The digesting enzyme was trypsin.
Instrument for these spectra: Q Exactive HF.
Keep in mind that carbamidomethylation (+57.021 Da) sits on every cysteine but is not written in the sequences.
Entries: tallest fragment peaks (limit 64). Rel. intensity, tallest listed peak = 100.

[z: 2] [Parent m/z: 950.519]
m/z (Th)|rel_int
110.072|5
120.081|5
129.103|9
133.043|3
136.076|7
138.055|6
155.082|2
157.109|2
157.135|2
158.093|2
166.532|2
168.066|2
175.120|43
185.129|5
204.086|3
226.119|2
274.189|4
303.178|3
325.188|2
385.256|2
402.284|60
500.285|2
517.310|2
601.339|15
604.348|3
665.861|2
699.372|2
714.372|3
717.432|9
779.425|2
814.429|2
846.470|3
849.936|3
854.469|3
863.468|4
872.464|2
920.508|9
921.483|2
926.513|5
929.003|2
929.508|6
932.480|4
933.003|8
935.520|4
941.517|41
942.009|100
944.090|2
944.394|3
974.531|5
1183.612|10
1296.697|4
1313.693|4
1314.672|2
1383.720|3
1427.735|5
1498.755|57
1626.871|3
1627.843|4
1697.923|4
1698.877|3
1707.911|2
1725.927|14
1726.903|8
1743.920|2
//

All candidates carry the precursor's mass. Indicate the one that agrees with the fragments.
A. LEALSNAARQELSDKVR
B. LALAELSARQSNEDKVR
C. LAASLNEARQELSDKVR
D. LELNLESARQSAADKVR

LAASLNEARQELSDKVR, candidate C.

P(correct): 99%
Identified fragments: 157.109 [y(1)-H2O+]; 157.135 [a(2)+]; 158.093 [y(1)-NH3+]; 175.120 [y(1)+]; 185.129 [b(2)+]; 274.189 [y(2)+]; 325.188 [b(4)-H2O+]; 385.256 [y(3)-NH3+]; 402.284 [y(3)+]; 500.285 [y(4)-NH3+]; 517.310 [y(4)+]; 601.339 [y(10)++]; 604.348 [y(5)+]; 665.861 [y(11)++]; 699.372 [b(7)+]; 714.372 [y(12)-NH3++]; 717.432 [y(6)+]; 779.425 [y(13)++]; 814.429 [y(14)-NH3++]; 846.470 [y(7)+]; 849.936 [y(15)-NH3++]; 854.469 [b(16)-H2O++]; 863.468 [b(16)++]; 926.513 [b(9)+]; 941.517 [precursor-H2O++]; 942.009 [precursor-NH3++]; 974.531 [y(8)+]; 1183.612 [b(11)+]; 1296.697 [b(12)+]; 1313.693 [y(11)-NH3+]; 1383.720 [b(13)+]; 1427.735 [y(12)-NH3+]; 1498.755 [b(14)+]; 1626.871 [b(15)+]; 1627.843 [y(14)-NH3+]; 1697.923 [y(15)-H2O+]; 1698.877 [y(15)-NH3+]; 1707.911 [b(16)-H2O+]; 1725.927 [b(16)+]